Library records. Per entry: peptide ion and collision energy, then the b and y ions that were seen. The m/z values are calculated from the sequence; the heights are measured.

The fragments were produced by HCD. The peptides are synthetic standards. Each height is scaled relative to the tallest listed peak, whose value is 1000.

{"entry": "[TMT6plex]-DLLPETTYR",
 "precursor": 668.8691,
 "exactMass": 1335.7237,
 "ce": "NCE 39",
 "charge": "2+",
 "ms2": [[175.119, 700, "y1"], [338.182, 120, "y2"], [345.197, 1000, "b1"], [383.690, 10, "y6++"], [439.230, 50, "y3"], [458.281, 730, "b2"], [540.278, 280, "y4"], [571.365, 870, "b3"], [766.373, 280, "y6"], [797.461, 150, "b5"], [879.457, 80, "y7"], [898.508, 50, "b6"], [992.541, 210, "y8"], [999.556, 20, "b7"]]}

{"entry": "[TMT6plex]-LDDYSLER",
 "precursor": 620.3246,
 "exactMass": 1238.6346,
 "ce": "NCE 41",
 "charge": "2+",
 "ms2": [[175.119, 1000, "y1"], [304.162, 90, "y2"], [343.254, 160, "b1"], [417.246, 50, "y3"], [458.281, 320, "b2"], [504.278, 80, "y4"], [573.308, 990, "b3"], [667.341, 740, "y5"], [736.371, 330, "b4"], [782.368, 310, "y6"], [823.404, 430, "b5"], [897.395, 120, "y7"], [936.488, 60, "b6"]]}

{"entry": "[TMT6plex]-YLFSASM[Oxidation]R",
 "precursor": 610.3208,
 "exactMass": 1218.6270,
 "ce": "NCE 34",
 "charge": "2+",
 "ms2": [[175.119, 1000, "y1"], [393.234, 980, "b1"], [506.318, 670, "b2"], [567.255, 120, "y5"], [653.386, 540, "b3"], [714.324, 140, "y6"], [740.418, 510, "b4"], [811.455, 500, "b5"], [827.408, 110, "y7"], [898.487, 540, "b6"]]}

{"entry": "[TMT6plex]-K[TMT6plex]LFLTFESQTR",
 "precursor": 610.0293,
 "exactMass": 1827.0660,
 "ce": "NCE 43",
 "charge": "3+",
 "ms2": [[175.119, 560, "y1"], [276.167, 120, "y2"], [294.218, 670, "b1++"], [350.760, 670, "b2++"], [404.225, 60, "y3"], [424.294, 1000, "b3++"], [480.836, 480, "b4++"], [491.257, 550, "y4"], [531.360, 640, "b5++"], [604.894, 170, "b6++"], [620.300, 170, "y5"], [669.415, 270, "b7++"], [700.512, 60, "b2"], [712.931, 70, "b8++"], [767.368, 140, "y6"], [847.581, 90, "b3"], [868.416, 320, "y7"], [960.665, 40, "b4"], [981.500, 190, "y8"], [1128.568, 120, "y9"], [1241.652, 90, "y10"]]}

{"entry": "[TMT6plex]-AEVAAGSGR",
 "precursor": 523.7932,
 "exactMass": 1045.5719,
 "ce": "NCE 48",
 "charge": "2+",
 "ms2": [[175.119, 1000, "y1"], [232.140, 120, "y2"], [301.207, 310, "b1"], [376.194, 170, "y4"], [430.250, 830, "b2"], [447.231, 160, "y5"], [518.268, 180, "y6"], [529.318, 790, "b3"], [600.355, 770, "b4"], [617.337, 300, "y7"], [671.393, 200, "b5"], [728.414, 250, "b6"], [746.379, 160, "y8"]]}